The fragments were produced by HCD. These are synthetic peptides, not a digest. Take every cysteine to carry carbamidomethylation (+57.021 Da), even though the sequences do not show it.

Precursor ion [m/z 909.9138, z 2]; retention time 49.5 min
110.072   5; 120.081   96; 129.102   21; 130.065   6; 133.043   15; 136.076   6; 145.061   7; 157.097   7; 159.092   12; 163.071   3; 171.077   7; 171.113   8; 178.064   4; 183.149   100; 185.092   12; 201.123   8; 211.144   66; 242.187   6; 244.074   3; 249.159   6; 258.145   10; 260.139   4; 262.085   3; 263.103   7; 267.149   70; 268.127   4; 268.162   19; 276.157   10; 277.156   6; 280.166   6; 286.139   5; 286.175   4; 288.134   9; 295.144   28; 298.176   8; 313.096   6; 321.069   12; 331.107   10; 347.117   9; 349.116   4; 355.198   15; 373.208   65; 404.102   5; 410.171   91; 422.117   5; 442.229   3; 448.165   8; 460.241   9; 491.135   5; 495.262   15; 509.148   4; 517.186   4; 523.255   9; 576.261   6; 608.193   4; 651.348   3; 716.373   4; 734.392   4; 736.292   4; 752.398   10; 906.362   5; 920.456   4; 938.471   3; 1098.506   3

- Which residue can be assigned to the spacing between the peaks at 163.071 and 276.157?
  gap=113.086; residue=leucine or isoleucine (L/I); residue mass=113.084

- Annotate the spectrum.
  internal PL-CO at 183.149, immonium F at 120.081, b(3)+ at 410.171, a(2)+ at 267.149, internal PL at 211.144, y(4)+ at 373.208, b(2)+ at 295.144, y(4)-H2O+ at 355.198, a(4)+ at 495.262, immonium C(cam) at 133.043, internal SP at 185.092, immonium W at 159.092, internal CC at 321.069, y(3)-H2O+ at 258.145, b(6)+ at 752.398, y(3)+ at 276.157, internal CTS-H2O at 331.107, internal TW at 288.134, internal WC at 347.117, b(4)+ at 523.255, y(5)+ at 460.241, internal SPL at 298.176, internal LG at 171.113, internal TWC at 448.165, internal FD at 263.103, internal SP-CO at 157.097, y(2)-H2O+ at 145.061, internal SPL-H2O at 280.166, internal IK at 242.187, internal KTWC at 576.261, internal TSP at 286.139, internal CCT-H2O at 404.102, internal CCT at 422.117, b(6)-H2O+ at 734.392, internal CTS at 349.116, internal CCTS at 509.148, internal TWCC at 608.193, internal TSP-H2O at 268.127, internal TW-CO at 260.139, y(2)+ at 163.071, internal CT at 262.085, internal CT-H2O at 244.074, b(8)+ at 1098.506, y(5)-H2O+ at 442.229, b(5)+ at 651.348, b(7)+ at 938.471

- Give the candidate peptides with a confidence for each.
  FFDIKTWCCTSPLGS
How sure: 0.99